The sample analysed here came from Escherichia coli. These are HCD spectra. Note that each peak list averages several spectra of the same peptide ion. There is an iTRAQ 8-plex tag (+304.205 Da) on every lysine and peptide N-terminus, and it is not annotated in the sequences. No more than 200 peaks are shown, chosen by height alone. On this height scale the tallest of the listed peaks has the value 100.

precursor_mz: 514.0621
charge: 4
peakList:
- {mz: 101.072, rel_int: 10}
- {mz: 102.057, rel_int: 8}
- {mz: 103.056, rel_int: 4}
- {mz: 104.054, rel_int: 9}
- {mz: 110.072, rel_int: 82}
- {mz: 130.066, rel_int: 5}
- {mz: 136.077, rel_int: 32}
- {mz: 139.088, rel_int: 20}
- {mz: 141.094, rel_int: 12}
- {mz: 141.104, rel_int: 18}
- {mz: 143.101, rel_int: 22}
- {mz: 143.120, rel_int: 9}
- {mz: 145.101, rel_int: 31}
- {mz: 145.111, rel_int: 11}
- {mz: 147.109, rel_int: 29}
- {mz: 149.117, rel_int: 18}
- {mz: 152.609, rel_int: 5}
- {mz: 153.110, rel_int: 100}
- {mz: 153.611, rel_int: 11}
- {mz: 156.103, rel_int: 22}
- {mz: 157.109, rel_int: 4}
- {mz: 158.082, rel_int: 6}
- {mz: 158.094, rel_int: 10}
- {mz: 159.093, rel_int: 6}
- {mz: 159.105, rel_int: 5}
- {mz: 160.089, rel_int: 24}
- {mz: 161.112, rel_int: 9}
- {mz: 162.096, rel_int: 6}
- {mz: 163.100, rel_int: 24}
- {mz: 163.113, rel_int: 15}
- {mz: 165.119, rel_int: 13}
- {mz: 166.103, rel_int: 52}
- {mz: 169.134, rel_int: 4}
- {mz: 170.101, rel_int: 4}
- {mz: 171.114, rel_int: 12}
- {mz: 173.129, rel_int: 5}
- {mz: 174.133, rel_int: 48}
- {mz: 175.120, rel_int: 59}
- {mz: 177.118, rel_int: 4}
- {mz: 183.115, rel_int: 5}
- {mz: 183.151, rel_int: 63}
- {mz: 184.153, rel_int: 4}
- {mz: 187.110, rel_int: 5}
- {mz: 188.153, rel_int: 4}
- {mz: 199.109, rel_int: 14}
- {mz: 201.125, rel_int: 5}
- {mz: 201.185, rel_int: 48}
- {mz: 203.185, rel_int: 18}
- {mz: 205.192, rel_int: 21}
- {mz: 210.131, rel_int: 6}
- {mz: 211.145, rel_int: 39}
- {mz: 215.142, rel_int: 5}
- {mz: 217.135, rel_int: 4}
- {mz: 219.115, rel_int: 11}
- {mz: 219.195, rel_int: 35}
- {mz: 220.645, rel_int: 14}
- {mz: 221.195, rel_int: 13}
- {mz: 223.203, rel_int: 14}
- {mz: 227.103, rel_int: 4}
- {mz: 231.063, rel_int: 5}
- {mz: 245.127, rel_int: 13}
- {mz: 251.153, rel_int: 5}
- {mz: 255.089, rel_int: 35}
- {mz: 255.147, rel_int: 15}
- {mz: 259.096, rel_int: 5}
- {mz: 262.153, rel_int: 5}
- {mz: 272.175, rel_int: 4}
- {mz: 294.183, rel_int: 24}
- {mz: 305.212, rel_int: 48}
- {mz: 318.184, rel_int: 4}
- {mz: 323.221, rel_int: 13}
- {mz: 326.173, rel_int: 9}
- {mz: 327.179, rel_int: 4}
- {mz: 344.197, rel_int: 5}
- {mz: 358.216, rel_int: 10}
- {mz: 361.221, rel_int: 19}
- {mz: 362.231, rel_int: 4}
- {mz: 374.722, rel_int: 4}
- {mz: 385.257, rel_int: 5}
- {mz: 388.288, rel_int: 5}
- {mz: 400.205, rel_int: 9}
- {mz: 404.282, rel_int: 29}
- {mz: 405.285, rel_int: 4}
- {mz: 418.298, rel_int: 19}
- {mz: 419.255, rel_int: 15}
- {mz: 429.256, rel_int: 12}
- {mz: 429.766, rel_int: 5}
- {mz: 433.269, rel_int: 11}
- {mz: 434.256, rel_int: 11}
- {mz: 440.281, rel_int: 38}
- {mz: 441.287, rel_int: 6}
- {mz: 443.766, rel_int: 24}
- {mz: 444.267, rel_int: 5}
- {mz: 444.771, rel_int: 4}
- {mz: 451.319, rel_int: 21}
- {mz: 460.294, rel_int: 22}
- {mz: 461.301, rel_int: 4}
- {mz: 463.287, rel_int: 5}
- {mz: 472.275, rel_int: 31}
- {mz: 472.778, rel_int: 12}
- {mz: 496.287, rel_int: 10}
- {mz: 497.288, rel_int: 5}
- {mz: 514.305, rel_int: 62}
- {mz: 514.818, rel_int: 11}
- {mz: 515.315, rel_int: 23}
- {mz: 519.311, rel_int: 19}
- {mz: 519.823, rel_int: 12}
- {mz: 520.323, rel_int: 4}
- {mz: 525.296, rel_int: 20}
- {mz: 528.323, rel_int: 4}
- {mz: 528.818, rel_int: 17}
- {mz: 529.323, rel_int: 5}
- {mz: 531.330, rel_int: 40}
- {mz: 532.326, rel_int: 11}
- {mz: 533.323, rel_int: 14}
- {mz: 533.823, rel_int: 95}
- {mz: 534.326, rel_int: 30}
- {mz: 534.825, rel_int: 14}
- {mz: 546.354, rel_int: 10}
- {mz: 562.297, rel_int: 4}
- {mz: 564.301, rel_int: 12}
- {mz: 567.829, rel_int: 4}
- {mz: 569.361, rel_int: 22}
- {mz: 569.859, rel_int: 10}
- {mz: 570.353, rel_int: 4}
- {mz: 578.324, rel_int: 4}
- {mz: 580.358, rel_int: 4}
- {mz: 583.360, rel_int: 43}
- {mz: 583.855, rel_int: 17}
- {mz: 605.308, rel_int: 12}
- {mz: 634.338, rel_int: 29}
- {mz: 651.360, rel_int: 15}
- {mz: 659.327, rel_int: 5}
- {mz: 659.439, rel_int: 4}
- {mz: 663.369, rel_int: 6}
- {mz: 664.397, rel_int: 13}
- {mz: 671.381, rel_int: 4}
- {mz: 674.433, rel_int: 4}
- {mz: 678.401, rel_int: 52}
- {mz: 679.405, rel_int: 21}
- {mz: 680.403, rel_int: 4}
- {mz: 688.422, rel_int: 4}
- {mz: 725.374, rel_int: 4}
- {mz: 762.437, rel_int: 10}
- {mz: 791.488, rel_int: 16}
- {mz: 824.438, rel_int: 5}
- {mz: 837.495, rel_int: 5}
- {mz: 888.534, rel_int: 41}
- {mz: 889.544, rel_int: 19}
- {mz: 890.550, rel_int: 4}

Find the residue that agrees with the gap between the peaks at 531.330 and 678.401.
Gap: 147.071 | Match: phenylalanine (F) | Residue mass: 147.068

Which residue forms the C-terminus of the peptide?
R = arginine.

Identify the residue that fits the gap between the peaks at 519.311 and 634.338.
Between the peaks lies a gap of 115.027, matching aspartate (D), for which the residue mass is 115.027.

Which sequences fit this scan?
#1 VDDKVPLFAVVSR (confident, 99%)

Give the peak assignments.
175.120 is y1, 262.153 is y2, 361.221 is y3, 460.294 is y4, 531.330 is y5, 678.401 is y6, 791.488 is y7, 888.534 is y8, 404.282 is b1, 519.311 is b2, 634.338 is b3, 533.823 is b4++, 583.360 is b5++, 688.422 is b7++, 157.109 is y1-H2O, 158.094 is y1-NH3, 245.127 is y2-NH3, 344.197 is y3-NH3, 318.184 is int FAV, 358.216 is int PLF, 429.256 is int PLFA, 528.323 is int PLFAV, 663.369 is int DDK, 762.437 is int DDKV, 305.212 is intact tag, 362.231 is y3 isotope, 405.285 is b1 isotope, 461.301 is y4 isotope, 532.326 is y5 isotope, 534.326 is b4++ isotope, 534.825 is b4++ 2nd isotope, 583.855 is b5++ isotope, 679.405 is y6 isotope, 680.403 is y6 2nd isotope, 889.544 is y8 isotope, 890.550 is y8 2nd isotope

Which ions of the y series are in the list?
y1, y2, y3, y4, y5, y6, y7 and y8.

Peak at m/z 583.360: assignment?
The signal at m/z 583.360 is annotated b5++: the first 5 residues (VDDKV), charge 2+.

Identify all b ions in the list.
b1, b2, b3, b4, b5 and b7.